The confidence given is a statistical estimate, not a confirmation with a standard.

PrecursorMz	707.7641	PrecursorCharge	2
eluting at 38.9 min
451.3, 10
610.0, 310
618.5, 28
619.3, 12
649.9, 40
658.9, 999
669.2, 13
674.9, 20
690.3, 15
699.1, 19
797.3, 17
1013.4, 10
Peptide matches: {"GRLGS[+79.9663]MDS[+79.9663]FER": 0.90}
Modified residues: phosphorylation on S5 and phosphorylation on S8
Elemental formula: C51H85N17O24P2S
Calculated monoisotopic mass: 1413.5149 Da
Precursor error: -0.9 ppm
Bond coverage: 2 of 10
Protein: TBC1 domain family member 4 (Tbc1d4, Q8BYJ6)
Residues: 591-601
Organism: Mus musculus
Precursor neutral mass: 1413.514 Da
Residues whose order the peaks leave open: G1-D7, F9-R11
What each peak is: {"451.3": "y3", "618.5": "y4", "658.9": "prec-H3PO4++"}

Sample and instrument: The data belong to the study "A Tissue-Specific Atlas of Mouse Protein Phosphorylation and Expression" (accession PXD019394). The sample under study is from Mus musculus. The sample: run type: fraction series; material: testis; extract: phosphopeptides, SCX-IMAC enrichment; fraction: 6. The digesting enzyme was trypsin. The fragmentation method was CID, and the measurements were made on LTQ Orbitrap. Fragment tolerance: 0.5 m/z.